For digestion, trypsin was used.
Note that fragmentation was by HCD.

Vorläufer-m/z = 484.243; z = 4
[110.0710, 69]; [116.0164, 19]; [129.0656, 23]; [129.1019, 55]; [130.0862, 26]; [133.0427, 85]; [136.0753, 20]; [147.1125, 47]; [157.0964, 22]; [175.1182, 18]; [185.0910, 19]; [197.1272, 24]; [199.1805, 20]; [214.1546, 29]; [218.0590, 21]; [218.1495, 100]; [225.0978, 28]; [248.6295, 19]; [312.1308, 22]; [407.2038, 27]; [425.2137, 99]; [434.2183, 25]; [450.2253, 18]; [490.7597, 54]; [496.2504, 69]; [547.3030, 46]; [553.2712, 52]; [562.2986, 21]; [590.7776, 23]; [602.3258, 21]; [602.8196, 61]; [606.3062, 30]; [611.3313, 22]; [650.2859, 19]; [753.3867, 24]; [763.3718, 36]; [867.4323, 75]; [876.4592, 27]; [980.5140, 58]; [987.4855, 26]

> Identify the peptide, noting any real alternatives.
{"HSSLAGC[+57.0215]QIINYRTDAK": 0.99}

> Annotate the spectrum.
218.1495 y2, 425.2137 b4, 133.0427 immonium C(cam), 867.4323 y7, 110.0710 immonium H, 496.2504 b5, 602.8196 y10-NH3 2+, 980.5140 y8, 129.1019 y1-H2O, 490.7597 y8 2+, 553.2712 b6, 147.1125 y1, 547.3030 y9 2+, 225.0978 b2, 407.2038 b4-H2O, 130.0862 y1-NH3, 753.3867 y6, 129.0656 AG internal, 312.1308 b3, 611.3313 y10 2+, 602.3258 y10-H2O 2+, 218.0590 GC[+57.0215] internal, 136.0753 immonium Y, 248.6295 b5 2+

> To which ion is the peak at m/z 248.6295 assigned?
m/z 248.6295 corresponds to b5 2+, i.e. the first 5 residues (HSSLA), charge 2+.

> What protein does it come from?
Clathrin heavy chain 1 (CLTC, Q00610, Homo sapiens), residues 145 to 161; the same sequence is also encoded elsewhere (other genes: 2).

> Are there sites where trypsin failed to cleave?
1 missed: after R13.

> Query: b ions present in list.
b2, b3, b4, b5 and b6.